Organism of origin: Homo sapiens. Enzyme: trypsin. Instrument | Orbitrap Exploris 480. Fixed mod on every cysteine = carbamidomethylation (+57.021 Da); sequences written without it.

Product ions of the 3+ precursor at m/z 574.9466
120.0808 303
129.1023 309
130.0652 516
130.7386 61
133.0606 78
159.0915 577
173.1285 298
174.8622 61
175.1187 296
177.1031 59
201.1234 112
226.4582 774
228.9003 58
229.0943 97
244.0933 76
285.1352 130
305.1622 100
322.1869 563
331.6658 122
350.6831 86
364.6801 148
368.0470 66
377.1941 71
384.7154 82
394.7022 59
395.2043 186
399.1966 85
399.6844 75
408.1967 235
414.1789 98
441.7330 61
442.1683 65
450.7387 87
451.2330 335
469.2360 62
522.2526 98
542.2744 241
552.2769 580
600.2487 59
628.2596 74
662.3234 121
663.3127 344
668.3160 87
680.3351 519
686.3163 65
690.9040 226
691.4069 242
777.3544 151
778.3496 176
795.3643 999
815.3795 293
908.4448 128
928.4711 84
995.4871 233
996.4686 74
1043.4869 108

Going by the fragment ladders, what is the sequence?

Given a precursor m/z of 574.9466 and a charge of 3+, the neutral mass equals 1721.818 Da.

y series | from C-terminus | start H2O + H+ (19.018):
y1 175.1187: +156.1009 = R
y2 322.1869: +147.0682 = F
y3 451.2330: +129.0461 = E
y4 552.2769: +101.0439 = T
y5 680.3351: +128.0582 = Q
y6 795.3643: +115.0292 = D
y7 908.4448: +113.0805 = L/I
y8 995.4871: +87.0423 = S
The gap from the last y ion to the whole peptide (MH+) is 727.34, which corresponds to a gap of unknown composition

The b ladder begins at 1.007 (a proton) and is read from the N-terminus:
b 395.2043: +394.1970 = a gap of unknown composition
b 542.2744: +147.0701 = F
b 815.3795: +273.1051 = maybe C(+57.02) + L/I, or S + W; order not shown
b 928.4711: +113.0916 = L/I
b 1043.4869: +115.0158 = D

Joining the ladders at b 542.2744 and y 995.4871: 186.07 = W

So far the sequence reads [394.1970 Da]FWSLDQTEFR, with masses in place of the unread parts. Leu and Ile weigh the same, so both are written L.

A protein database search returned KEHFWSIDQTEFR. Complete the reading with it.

394.1970 Da is KEH, whose residues add up to 394.196.
Calculated mass 1721.816 Da; observed 1721.818 Da.

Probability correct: 0.99
What each peak is: 175.1187 [y_1] | 322.1869 [y_2] | 451.2330 [y_3] | 552.2769 [y_4] | 680.3351 [y_5] | 795.3643 [y_6] | 908.4448 [y_7] | 995.4871 [y_8] | 395.2043 [b_3] | 542.2744 [b_4] | 364.6801 [b_5²⁺] | 815.3795 [b_6] | 408.1967 [b_6²⁺] | 928.4711 [b_7] | 1043.4869 [b_8] | 522.2526 [b_8²⁺] | 305.1622 [y_2-NH3] | 662.3234 [y_5-H2O] | 663.3127 [y_5-NH3] | 331.6658 [y_5-H2O²⁺] | 777.3544 [y_6-H2O] | 778.3496 [y_6-NH3] | 377.1941 [b_3-H2O] | 399.1966 [b_6-H2O²⁺] | 399.6844 [b_6-NH3²⁺] | 173.1285 [int SI-CO] | 201.1234 [int SI] | 244.0933 [int DQ] | 285.1352 [int HF] | 414.1789 [int EHF] | 120.0808 [immonium F] | 159.0915 [immonium W]